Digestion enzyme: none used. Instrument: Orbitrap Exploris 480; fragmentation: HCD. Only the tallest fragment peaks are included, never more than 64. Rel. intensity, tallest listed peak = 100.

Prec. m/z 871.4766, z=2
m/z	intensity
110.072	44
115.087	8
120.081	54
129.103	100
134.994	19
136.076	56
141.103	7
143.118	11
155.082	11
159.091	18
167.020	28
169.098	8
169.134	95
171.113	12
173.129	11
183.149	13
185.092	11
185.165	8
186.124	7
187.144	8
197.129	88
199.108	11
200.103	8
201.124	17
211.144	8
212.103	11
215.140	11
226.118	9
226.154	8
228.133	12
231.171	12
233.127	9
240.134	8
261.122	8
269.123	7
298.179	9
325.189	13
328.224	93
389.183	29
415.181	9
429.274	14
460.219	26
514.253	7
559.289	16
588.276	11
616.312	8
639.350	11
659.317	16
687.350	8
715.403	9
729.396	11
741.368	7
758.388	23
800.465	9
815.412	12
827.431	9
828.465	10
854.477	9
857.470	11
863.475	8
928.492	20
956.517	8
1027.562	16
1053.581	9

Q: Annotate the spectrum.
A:
231.171 → y2 +VL
328.224 → y3 +P
429.274 → y4 +T
715.403 → y7 +QGT
200.103 → b3 +AGA
460.219 → b5 +PY
588.276 → b6 +Q
659.317 → b7 +A
758.388 → b8 +V
815.412 → b9 +G
928.492 → b10 +L
1027.562 → b11 +V
741.368 → b8-17
226.118 → internal-GAP
228.133 → internal-AVG
298.179 → internal-TPV
389.183 → internal-PYQ
559.289 → internal-PYQAV
616.312 → internal-PYQAVG
136.076 → Y immonium

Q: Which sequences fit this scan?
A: AGAPYQAVGLVQGTTPVL
Match confidence: 99%

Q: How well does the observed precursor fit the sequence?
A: Compared with the calculated m/z (871.4778), the error amounts to -1.4 ppm.

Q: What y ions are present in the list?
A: y2, y3, y4 and y7.